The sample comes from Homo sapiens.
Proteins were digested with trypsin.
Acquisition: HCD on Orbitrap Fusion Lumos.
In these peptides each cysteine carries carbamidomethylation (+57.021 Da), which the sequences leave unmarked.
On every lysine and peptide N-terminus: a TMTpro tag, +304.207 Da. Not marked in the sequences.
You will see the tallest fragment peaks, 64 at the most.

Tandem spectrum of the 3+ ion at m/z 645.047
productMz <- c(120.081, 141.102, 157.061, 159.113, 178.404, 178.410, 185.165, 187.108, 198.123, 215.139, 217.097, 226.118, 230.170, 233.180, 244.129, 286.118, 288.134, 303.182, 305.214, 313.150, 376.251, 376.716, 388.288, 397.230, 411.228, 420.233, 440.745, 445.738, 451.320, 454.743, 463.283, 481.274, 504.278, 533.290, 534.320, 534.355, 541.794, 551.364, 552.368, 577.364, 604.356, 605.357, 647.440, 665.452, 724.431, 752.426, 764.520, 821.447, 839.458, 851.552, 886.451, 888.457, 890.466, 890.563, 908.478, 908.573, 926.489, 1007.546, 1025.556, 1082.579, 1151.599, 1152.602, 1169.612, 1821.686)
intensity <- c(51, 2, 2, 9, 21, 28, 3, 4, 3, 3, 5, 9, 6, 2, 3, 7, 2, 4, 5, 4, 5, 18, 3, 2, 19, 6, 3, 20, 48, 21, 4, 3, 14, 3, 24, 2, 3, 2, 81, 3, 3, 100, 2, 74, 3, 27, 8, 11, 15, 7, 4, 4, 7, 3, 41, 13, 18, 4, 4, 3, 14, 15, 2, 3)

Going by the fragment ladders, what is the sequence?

The precursor appears at m/z 645.047 with charge 3+; its neutral mass is 1932.119 Da.

Reading the y ions from the C-terminus, with water plus a proton (19.018) as the start:
y1 451.320: +432.302 = K(+304.21)
y2 552.368: +101.048 = T
y3 665.452: +113.084 = L/I
y4 764.520: +99.068 = V
y5 851.552: +87.032 = S
y6 908.573: +57.021 = G
Remainder from the last y ion to MH+: 1024.55 = a stretch that the mass alone does not identify

Series: b; read from: N-terminus; start: a proton (1.007):
b1 376.251: +375.244 = A with the terminal +304.21
b2 463.283: +87.032 = S
b3 534.320: +71.037 = A
b4 605.357: +71.037 = A
b5 752.426: +147.069 = F
b6 839.458: +87.032 = S
b7 926.489: +87.031 = S
b8 1025.556: +99.067 = V
b9 1082.579: +57.023 = G
b10 1169.612: +87.033 = S

The matching peptide is ASAAFSSVGSVITK; 1932.118 Da is its calculated mass. These steps cannot tell L from I.

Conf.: near certain
Peak labels: F immonium 120.081, int. SV-CO 159.113, int. SV 187.108, int. IT 215.139, int. SVG-H2O 226.118, int. SVG 244.129, cleaved tag 305.214, b1 376.251, y1 451.320, b2 463.283, b3 534.320, y2-H2O 534.355, y2 552.368, a4 577.364, b4 605.357, y3-H2O 647.440, y3 665.452, a5 724.431, b5 752.426, y4 764.520, b6-H2O 821.447, b6 839.458, y5 851.552, y6-H2O 890.563, b7-H2O 908.478, y6 908.573, b7 926.489, b8-H2O 1007.546, b8 1025.556, b9 1082.579, b10-H2O 1151.599, b10-H2O+i 1152.602, b10 1169.612